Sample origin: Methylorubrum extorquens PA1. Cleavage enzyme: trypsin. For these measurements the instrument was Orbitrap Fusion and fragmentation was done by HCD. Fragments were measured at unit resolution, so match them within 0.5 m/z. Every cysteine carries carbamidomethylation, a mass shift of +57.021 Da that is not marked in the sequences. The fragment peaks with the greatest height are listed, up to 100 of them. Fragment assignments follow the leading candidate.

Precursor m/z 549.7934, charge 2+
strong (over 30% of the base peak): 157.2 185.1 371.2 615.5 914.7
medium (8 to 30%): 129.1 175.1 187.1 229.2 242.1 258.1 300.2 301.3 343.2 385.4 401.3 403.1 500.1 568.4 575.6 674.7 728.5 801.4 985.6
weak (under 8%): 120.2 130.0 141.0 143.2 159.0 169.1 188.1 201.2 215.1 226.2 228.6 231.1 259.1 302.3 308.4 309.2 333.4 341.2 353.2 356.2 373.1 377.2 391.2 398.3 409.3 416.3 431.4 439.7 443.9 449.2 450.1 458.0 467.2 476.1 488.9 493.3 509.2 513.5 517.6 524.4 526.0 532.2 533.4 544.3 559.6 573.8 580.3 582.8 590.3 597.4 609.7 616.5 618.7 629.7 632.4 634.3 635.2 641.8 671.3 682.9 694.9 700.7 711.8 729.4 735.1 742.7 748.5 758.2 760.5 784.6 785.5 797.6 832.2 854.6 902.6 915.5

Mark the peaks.
175.1 (y1) | 403.1 (y3) | 615.5 (y5) | 728.5 (y6) | 914.7 (y8) | 985.6 (y9) | 185.1 (b2) | 242.1 (b3) | 371.2 (b4) | 597.4 (y5-H2O) | 353.2 (b4-H2O) | 343.2 (a4) | 157.2 (a2 or y1-H2O) | 616.5 (y5 iso1) | 729.4 (y6 iso1) | 915.5 (y8 iso1)

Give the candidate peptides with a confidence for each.
IAGEIPDLDR
Estimated confidence: firm, 99%

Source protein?
Phenylalanine--tRNA ligase beta subunit (pheT, A0AAX3WMI9), residues 397 to 406 (other genes whose proteins hold it: 1).

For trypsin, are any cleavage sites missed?
Count: 0.